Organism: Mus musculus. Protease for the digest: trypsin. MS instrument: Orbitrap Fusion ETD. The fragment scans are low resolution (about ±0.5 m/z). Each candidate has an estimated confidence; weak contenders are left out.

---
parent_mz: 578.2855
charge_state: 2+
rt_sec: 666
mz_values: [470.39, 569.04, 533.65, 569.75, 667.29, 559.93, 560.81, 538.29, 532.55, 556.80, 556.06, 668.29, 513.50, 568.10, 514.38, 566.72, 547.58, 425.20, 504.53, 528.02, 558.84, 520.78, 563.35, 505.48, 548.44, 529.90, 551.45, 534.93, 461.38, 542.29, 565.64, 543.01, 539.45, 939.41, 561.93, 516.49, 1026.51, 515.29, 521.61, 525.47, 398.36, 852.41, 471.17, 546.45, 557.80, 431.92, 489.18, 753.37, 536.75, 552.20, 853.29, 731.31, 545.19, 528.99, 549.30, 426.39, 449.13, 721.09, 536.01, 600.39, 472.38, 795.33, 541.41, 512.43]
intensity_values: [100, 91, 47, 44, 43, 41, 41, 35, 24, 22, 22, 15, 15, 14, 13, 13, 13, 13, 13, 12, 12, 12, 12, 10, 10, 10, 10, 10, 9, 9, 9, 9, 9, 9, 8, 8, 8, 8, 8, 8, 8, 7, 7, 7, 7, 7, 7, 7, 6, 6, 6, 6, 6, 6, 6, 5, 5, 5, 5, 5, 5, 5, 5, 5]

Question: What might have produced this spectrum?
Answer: TDSGKEISYR (prob. 0.99)

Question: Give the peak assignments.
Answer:
- y(6)++, 398.36
- y(3), 425.20
- y(8)++, 470.39
- b(5), 489.18
- y(9)++, 528.02
- y(4), 538.29
- y(4) M+1, 539.45
- parent-H2O++, 569.04
- b(6)-H2O, 600.39
- y(5), 667.29
- y(5) M+1, 668.29
- b(7), 731.31
- y(6), 795.33
- y(7), 852.41
- y(8), 939.41

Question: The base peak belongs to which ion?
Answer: m/z 470.39 is y(8)++: the last 8 residues (SGKEISYR), charge 2+.

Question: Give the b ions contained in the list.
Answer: b5 and b7.

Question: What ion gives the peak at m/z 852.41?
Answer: You are looking at y(7) at m/z 852.41, which corresponds to the last 7 residues (GKEISYR), charge 1+.